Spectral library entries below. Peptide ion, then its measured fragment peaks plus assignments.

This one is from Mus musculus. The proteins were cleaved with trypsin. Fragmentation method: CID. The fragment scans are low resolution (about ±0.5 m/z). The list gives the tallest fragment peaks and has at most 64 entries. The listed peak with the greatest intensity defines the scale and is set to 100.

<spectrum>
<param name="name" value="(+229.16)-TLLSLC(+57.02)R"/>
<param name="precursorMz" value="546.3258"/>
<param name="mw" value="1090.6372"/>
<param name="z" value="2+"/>
<peak_list>
<p mz="175.2" intensity="3.1" ion="y1"/>
<p mz="230.2" intensity="5.2"/>
<p mz="318.2" intensity="4.7"/>
<p mz="331.2" intensity="3.7" ion="b1"/>
<p mz="376.3" intensity="6.1"/>
<p mz="431.2" intensity="2.5" ion="y3-NH3"/>
<p mz="444.2" intensity="5.9" ion="b2"/>
<p mz="447.3" intensity="5.9"/>
<p mz="448.3" intensity="4.7"/>
<p mz="480.3" intensity="18.4"/>
<p mz="485.4" intensity="2.5"/>
<p mz="491.9" intensity="4.3"/>
<p mz="500.8" intensity="14.3"/>
<p mz="507.2" intensity="2.8"/>
<p mz="508.4" intensity="2.8"/>
<p mz="510.2" intensity="5.6"/>
<p mz="511.2" intensity="72.9"/>
<p mz="513.9" intensity="7.1"/>
<p mz="514.7" intensity="8.3"/>
<p mz="516.2" intensity="4.8"/>
<p mz="519.9" intensity="30.0"/>
<p mz="520.6" intensity="2.8"/>
<p mz="521.5" intensity="4.1"/>
<p mz="523.0" intensity="3.7"/>
<p mz="524.3" intensity="12.9"/>
<p mz="525.2" intensity="11.4"/>
<p mz="526.1" intensity="10.2"/>
<p mz="527.8" intensity="3.8"/>
<p mz="528.8" intensity="100.0"/>
<p mz="529.8" intensity="4.4"/>
<p mz="530.5" intensity="7.7"/>
<p mz="531.3" intensity="6.9"/>
<p mz="532.5" intensity="4.3"/>
<p mz="533.9" intensity="3.1"/>
<p mz="535.3" intensity="13.0" ion="y4"/>
<p mz="537.5" intensity="35.5" ion="prec-H2O++"/>
<p mz="540.3" intensity="9.7"/>
<p mz="541.9" intensity="5.5"/>
<p mz="557.2" intensity="7.0" ion="b3"/>
<p mz="579.1" intensity="7.6"/>
<p mz="602.5" intensity="3.5"/>
<p mz="603.2" intensity="4.4"/>
<p mz="611.2" intensity="2.7"/>
<p mz="614.5" intensity="3.5"/>
<p mz="626.1" intensity="2.7"/>
<p mz="631.4" intensity="2.5"/>
<p mz="632.5" intensity="3.9"/>
<p mz="644.3" intensity="9.4" ion="b4"/>
<p mz="645.3" intensity="2.7" ion="b4 13C"/>
<p mz="646.5" intensity="2.6"/>
<p mz="648.2" intensity="5.5" ion="y5"/>
<p mz="680.6" intensity="5.6"/>
<p mz="739.2" intensity="5.3"/>
<p mz="757.4" intensity="16.6" ion="b5"/>
<p mz="761.6" intensity="12.6"/>
<p mz="811.4" intensity="4.2"/>
<p mz="862.5" intensity="5.8"/>
<p mz="881.3" intensity="2.8"/>
<p mz="917.4" intensity="7.3" ion="b6"/>
<p mz="933.4" intensity="4.4"/>
<p mz="934.4" intensity="10.6"/>
<p mz="935.4" intensity="5.2"/>
<p mz="936.4" intensity="5.8"/>
<p mz="937.4" intensity="5.5"/>
</peak_list>
</spectrum>
Confidence in the match: 0.99

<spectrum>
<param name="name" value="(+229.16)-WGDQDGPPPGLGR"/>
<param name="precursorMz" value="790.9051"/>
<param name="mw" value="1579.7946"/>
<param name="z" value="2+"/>
<peak_list>
<p mz="230.2" intensity="1.6"/>
<p mz="416.2" intensity="2.4" ion="b1"/>
<p mz="433.2" intensity="1.5"/>
<p mz="473.2" intensity="1.4"/>
<p mz="491.2" intensity="1.3"/>
<p mz="499.2" intensity="1.0"/>
<p mz="579.1" intensity="1.2"/>
<p mz="588.1" intensity="28.2" ion="b3"/>
<p mz="589.1" intensity="3.2" ion="b3 13C"/>
<p mz="596.1" intensity="2.2" ion="y6"/>
<p mz="683.2" intensity="3.7"/>
<p mz="693.3" intensity="4.8" ion="y7"/>
<p mz="716.1" intensity="2.4" ion="b4"/>
<p mz="732.2" intensity="1.3"/>
<p mz="733.1" intensity="1.3"/>
<p mz="734.0" intensity="2.5"/>
<p mz="737.2" intensity="1.6"/>
<p mz="738.3" intensity="11.8"/>
<p mz="741.1" intensity="1.3"/>
<p mz="742.1" intensity="1.0"/>
<p mz="744.2" intensity="1.5"/>
<p mz="748.6" intensity="1.2"/>
<p mz="750.4" intensity="100.0" ion="y8"/>
<p mz="755.5" intensity="10.7"/>
<p mz="758.3" intensity="1.6"/>
<p mz="759.2" intensity="1.8"/>
<p mz="760.8" intensity="1.9"/>
<p mz="762.4" intensity="1.4"/>
<p mz="764.6" intensity="14.4"/>
<p mz="769.6" intensity="3.6"/>
<p mz="770.6" intensity="1.1"/>
<p mz="773.1" intensity="4.7"/>
<p mz="774.5" intensity="2.9"/>
<p mz="776.4" intensity="2.6"/>
<p mz="777.8" intensity="2.7"/>
<p mz="778.9" intensity="1.3"/>
<p mz="780.2" intensity="1.4"/>
<p mz="781.9" intensity="12.7" ion="prec-H2O++"/>
<p mz="784.7" intensity="1.6"/>
<p mz="813.2" intensity="1.0"/>
<p mz="830.0" intensity="1.2"/>
<p mz="831.3" intensity="87.5" ion="b5"/>
<p mz="843.1" intensity="1.2"/>
<p mz="844.9" intensity="5.3"/>
<p mz="865.1" intensity="1.0"/>
<p mz="888.4" intensity="7.8" ion="b6"/>
<p mz="975.3" intensity="2.3" ion="y10-H2O"/>
<p mz="976.2" intensity="4.8"/>
<p mz="985.2" intensity="2.1" ion="b7"/>
<p mz="993.3" intensity="17.3" ion="y10"/>
<p mz="994.3" intensity="3.0" ion="y10 13C"/>
<p mz="1082.3" intensity="1.0"/>
<p mz="1108.1" intensity="1.1"/>
<p mz="1149.5" intensity="2.1"/>
<p mz="1165.4" intensity="4.9" ion="y12"/>
<p mz="1349.5" intensity="1.3"/>
<p mz="1351.5" intensity="2.1"/>
<p mz="1406.5" intensity="1.1"/>
<p mz="1423.4" intensity="2.2"/>
<p mz="1424.4" intensity="1.4"/>
<p mz="1425.4" intensity="1.8"/>
<p mz="1426.5" intensity="1.3"/>
</peak_list>
</spectrum>
Confidence in the match: 0.99

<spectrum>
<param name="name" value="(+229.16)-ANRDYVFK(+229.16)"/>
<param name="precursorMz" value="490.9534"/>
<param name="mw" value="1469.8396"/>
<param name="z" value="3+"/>
<peak_list>
<p mz="230.1" intensity="10.6"/>
<p mz="272.1" intensity="2.3"/>
<p mz="286.2" intensity="3.8"/>
<p mz="295.1" intensity="17.9"/>
<p mz="301.2" intensity="2.6" ion="b1"/>
<p mz="307.6" intensity="9.0"/>
<p mz="313.6" intensity="2.6"/>
<p mz="318.2" intensity="2.4"/>
<p mz="335.1" intensity="4.4"/>
<p mz="343.7" intensity="40.1" ion="b4++"/>
<p mz="376.2" intensity="18.8" ion="y1"/>
<p mz="377.1" intensity="3.4" ion="y1 13C"/>
<p mz="402.5" intensity="2.8"/>
<p mz="410.0" intensity="2.7"/>
<p mz="415.1" intensity="2.2" ion="b2"/>
<p mz="417.3" intensity="2.3"/>
<p mz="425.2" intensity="9.5" ion="b5++"/>
<p mz="427.0" intensity="2.5"/>
<p mz="427.7" intensity="2.7"/>
<p mz="455.5" intensity="4.2"/>
<p mz="456.4" intensity="7.5"/>
<p mz="458.8" intensity="90.5"/>
<p mz="459.7" intensity="2.5"/>
<p mz="460.7" intensity="11.8"/>
<p mz="463.0" intensity="5.5"/>
<p mz="464.8" intensity="51.9"/>
<p mz="466.0" intensity="2.0"/>
<p mz="468.8" intensity="2.3"/>
<p mz="469.7" intensity="46.6"/>
<p mz="470.9" intensity="2.4"/>
<p mz="473.0" intensity="3.5"/>
<p mz="474.8" intensity="12.9" ion="b6++"/>
<p mz="475.7" intensity="2.8"/>
<p mz="476.6" intensity="5.9"/>
<p mz="477.6" intensity="3.9"/>
<p mz="478.9" intensity="5.1"/>
<p mz="480.3" intensity="2.8"/>
<p mz="481.4" intensity="3.3"/>
<p mz="482.5" intensity="4.3"/>
<p mz="483.7" intensity="5.6"/>
<p mz="484.9" intensity="34.0" ion="prec-H2O+++"/>
<p mz="505.3" intensity="2.1"/>
<p mz="519.1" intensity="2.1"/>
<p mz="523.2" intensity="46.0" ion="y2"/>
<p mz="524.2" intensity="5.2" ion="y2 13C"/>
<p mz="528.7" intensity="3.9" ion="y6++"/>
<p mz="548.3" intensity="7.8" ion="b7++"/>
<p mz="557.3" intensity="26.0"/>
<p mz="589.1" intensity="2.3"/>
<p mz="604.8" intensity="2.4"/>
<p mz="620.8" intensity="5.7"/>
<p mz="621.5" intensity="7.6"/>
<p mz="622.2" intensity="11.2" ion="y3"/>
<p mz="623.2" intensity="2.6" ion="y3 13C"/>
<p mz="647.9" intensity="2.9"/>
<p mz="648.8" intensity="6.3"/>
<p mz="650.1" intensity="4.1"/>
<p mz="657.2" intensity="100.0"/>
<p mz="658.6" intensity="70.1"/>
<p mz="669.1" intensity="12.9"/>
<p mz="670.3" intensity="2.3"/>
<p mz="785.2" intensity="17.5" ion="y4"/>
<p mz="832.4" intensity="14.7"/>
<p mz="900.2" intensity="3.0"/>
</peak_list>
</spectrum>
Confidence in the match: 0.99